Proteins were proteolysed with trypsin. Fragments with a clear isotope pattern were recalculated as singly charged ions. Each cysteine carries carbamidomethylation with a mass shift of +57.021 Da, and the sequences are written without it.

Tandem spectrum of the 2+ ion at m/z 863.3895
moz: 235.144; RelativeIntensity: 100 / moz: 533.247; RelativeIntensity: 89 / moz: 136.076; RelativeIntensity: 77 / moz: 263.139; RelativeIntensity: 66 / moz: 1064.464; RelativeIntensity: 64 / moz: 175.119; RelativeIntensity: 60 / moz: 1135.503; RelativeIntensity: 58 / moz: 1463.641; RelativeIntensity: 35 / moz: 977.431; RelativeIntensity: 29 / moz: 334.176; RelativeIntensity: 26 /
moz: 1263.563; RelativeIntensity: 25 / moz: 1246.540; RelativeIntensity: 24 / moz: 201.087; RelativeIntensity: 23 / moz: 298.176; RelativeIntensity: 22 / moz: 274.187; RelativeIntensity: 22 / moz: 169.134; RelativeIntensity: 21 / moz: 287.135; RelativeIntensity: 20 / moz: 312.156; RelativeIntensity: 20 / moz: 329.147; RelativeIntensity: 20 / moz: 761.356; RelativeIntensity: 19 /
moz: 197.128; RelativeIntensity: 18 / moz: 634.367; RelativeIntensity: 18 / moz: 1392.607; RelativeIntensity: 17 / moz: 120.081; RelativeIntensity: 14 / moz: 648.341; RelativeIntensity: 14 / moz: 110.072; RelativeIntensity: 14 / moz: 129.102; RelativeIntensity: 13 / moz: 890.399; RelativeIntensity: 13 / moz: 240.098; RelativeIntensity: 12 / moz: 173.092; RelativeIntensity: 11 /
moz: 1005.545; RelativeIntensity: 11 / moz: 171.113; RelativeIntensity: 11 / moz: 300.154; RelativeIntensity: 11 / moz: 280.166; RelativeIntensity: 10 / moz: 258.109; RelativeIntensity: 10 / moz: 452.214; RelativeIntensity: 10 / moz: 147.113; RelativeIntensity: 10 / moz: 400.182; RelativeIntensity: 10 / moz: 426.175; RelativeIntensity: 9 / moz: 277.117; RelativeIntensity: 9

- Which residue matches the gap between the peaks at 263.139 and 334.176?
  Difference 71.037, in line with alanine (A) (residue mass 71.037).

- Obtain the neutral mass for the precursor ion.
  1724.764 Da, from (m/z − 1.00728) × 2.

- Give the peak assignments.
  136.076 -> Imm-Y, 171.113 -> internal VA, 173.092 -> internal AE-CO, 175.119 -> y1+, 201.087 -> internal AE, 235.144 -> a2+, 240.098 -> internal EQ-H2O, 258.109 -> internal EQ, 263.139 -> b2+, 287.135 -> internal QAS, 300.154 -> internal VAE, 329.147 -> internal AEQ, 334.176 -> b3+, 400.182 -> internal AEQA, 533.247 -> y4+, 761.356 -> y6+, 890.399 -> y7+, 977.431 -> y8+, 1064.464 -> y9+, 1135.503 -> y10+, 1246.540 -> y11-NH3+, 1263.563 -> y11+, 1392.607 -> y12+, 1463.641 -> y13+

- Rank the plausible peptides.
  YVAEQASSELN(deam)GWDR
Reliability: firm

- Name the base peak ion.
  The signal at m/z 235.144 corresponds to a2+, namely the first 2 residues (YV), charge 1+, minus CO.

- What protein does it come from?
  Protein disulfide-isomerase (LOC118272081, A0A9R0D8G2, Spodoptera frugiperda), residues 467 to 481.